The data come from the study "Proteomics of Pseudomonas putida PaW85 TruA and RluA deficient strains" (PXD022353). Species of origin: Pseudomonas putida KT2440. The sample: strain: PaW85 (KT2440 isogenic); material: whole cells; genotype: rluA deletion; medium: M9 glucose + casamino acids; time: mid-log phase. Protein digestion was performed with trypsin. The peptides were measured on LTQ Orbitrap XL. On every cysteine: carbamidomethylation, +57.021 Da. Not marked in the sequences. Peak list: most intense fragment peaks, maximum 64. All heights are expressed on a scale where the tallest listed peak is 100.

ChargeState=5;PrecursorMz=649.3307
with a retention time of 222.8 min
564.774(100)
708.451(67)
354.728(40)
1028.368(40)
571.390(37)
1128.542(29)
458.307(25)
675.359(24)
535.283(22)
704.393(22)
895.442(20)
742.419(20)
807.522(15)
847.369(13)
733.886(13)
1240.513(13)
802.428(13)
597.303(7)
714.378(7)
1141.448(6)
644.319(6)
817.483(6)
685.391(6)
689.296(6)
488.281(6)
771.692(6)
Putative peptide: DLKLFSILDDDQRDDLLVPAIHDEAGYR
Conf.: 0.60
Other contenders: something else (0.40)
Measured neutral mass: 3241.617 Da
Annotated peaks: 847.369: y7, 1128.542: y10, 564.774: y10^2, 771.692: y20^3, 704.393: b6, 817.483: b7, 895.442: b15^2, 597.303: b15^3